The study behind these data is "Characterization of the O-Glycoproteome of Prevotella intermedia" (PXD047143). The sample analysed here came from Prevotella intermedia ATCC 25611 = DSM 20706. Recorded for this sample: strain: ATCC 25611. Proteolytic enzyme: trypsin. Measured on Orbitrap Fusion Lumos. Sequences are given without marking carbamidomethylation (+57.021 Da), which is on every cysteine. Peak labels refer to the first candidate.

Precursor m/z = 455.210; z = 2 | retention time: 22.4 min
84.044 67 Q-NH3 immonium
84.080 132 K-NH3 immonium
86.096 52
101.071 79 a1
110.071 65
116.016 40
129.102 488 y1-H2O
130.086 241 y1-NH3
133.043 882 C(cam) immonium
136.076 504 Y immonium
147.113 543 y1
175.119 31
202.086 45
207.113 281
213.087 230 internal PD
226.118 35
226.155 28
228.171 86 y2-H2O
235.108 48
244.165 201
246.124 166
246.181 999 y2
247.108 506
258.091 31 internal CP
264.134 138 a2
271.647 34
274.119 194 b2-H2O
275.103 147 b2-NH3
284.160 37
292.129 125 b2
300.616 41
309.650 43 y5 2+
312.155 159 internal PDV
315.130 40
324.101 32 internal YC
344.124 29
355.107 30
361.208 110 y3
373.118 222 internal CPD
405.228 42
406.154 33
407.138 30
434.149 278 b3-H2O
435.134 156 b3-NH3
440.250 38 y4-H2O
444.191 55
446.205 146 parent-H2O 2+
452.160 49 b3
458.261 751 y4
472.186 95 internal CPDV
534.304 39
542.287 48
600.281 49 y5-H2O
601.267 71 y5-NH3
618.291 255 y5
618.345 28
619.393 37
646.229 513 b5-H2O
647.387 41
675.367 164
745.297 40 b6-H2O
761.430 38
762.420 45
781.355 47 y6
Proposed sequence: QYCPDVK (99%)
Mods: only the fixed ones | Matched intensity: 77% | Measured neutral mass: 908.405 Da | Order taken from the database: none